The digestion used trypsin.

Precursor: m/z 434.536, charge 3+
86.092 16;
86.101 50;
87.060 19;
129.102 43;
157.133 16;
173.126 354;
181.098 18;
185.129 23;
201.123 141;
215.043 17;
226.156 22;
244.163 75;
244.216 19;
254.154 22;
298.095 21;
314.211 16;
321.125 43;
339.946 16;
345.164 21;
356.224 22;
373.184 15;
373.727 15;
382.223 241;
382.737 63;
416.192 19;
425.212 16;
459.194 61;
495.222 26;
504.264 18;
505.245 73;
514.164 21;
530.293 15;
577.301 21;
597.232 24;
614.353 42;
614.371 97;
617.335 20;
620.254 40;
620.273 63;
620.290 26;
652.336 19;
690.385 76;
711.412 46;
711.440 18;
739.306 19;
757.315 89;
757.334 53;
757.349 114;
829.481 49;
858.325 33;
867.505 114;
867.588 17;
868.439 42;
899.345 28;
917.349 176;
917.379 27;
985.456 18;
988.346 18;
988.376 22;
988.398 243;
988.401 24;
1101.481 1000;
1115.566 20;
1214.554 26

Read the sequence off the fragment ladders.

The precursor is at m/z 434.536, its charge is 3+, and its neutral mass is 1300.586 Da.

y series, C-terminal end first, starting from the mass of water plus a proton (19.018):
y2 244.163: +225.145 = possibly K + P (order not shown)
y4 505.245: +261.082 = possibly C(+57.02) + T, or M(+15.99) + N (order not shown)
y5 620.273: +115.028 = D
y6 757.334: +137.061 = H
y7 917.349: +160.015 = C(+57.02)
y8 988.398: +71.049 = A
y9 1101.481: +113.083 = L/I
y10 1214.554: +113.073 = L/I
Remaining mass between the last y ion and MH+: 87.04 = S

The b ions, taken from the N-terminus, build up from a proton (1.007):
b2 201.123: +200.116 = possibly L/I + S, or T + V (order not shown)
b3 314.211: +113.088 = L/I

These singly charged ions give only part of the sequence: SLLAC(cam)HD[261.082][225.145]. L stands for leucine or isoleucine, which have the same mass.

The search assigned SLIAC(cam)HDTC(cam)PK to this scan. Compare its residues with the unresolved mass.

261.082: TC(cam), 261.078 by calculation
225.145: PK, 225.148 by calculation
Peptide mass: 1300.590 Da (calculated).

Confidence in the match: 0.99
Assigned peaks: 244.16 y2 | 505.25 y4 | 620.27 y5 | 757.33 y6 | 917.35 y7 | 988.40 y8 | 1101.48 y9 | 1214.55 y10 | 201.12 b2 | 314.21 b3 | 129.10 y1-H2O | 226.16 y2-H2O | 739.31 y6-H2O | 899.35 y7-H2O | 173.13 a2 | 157.13 internal IA-CO | 185.13 internal IA | 298.10 internal C(cam)H